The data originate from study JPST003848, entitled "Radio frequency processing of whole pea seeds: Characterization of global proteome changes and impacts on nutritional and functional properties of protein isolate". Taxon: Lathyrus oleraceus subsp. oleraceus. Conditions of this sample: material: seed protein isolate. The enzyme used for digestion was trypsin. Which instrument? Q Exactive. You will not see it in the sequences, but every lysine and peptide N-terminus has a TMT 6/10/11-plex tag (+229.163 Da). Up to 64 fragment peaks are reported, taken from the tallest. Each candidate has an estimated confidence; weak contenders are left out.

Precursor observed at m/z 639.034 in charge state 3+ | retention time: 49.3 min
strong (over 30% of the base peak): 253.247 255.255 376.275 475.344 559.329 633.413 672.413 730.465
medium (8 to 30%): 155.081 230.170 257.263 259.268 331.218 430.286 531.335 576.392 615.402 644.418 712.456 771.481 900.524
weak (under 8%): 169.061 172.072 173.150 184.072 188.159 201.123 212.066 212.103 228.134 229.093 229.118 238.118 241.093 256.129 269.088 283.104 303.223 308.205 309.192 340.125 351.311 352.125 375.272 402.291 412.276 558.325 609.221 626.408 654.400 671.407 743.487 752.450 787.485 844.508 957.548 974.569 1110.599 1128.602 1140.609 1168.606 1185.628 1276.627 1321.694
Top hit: TVEIVEGNGGPGTVK
Certainty: confident
Other possibilities: none
Elemental formula: C78[13C]8H145N19[15N]2O27
Calculated monoisotopic mass: 1914.0828 Da
Explained intensity: 77%
Bonds covered: 14 of 14
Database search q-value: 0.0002
Order not shown by the fragments: none
Peak assignments: 155.081 -> int(GP); 172.072 -> int(GN); 201.123 -> int(TV); 212.103 -> int(GGP); 229.093 -> int(GNG); 229.118 -> int(VE); 230.170 -> whole tag; 238.118 -> int(PGT-H2O); 256.129 -> int(PGT); 303.223 -> a1; 308.205 -> y4-H2O^2; 331.218 -> b1; 376.275 -> y1; 402.291 -> a2; 412.276 -> b2-H2O; 430.286 -> b2; 475.344 -> y2; 531.335 -> a3; 559.329 -> b3; 576.392 -> y3; 615.402 -> y4-H2O; 633.413 -> y4; 644.418 -> a4; 654.400 -> b4-H2O; 672.413 -> b4; 712.456 -> y5-H2O; 730.465 -> y5; 743.487 -> a5; 771.481 -> b5; 787.485 -> y6; 844.508 -> y7; 900.524 -> b6; 957.548 -> b7; 1110.599 -> b9-H2O; 1128.602 -> b9; 1168.606 -> b10-NH3; 1185.628 -> b10; 1321.694 -> b12-H2O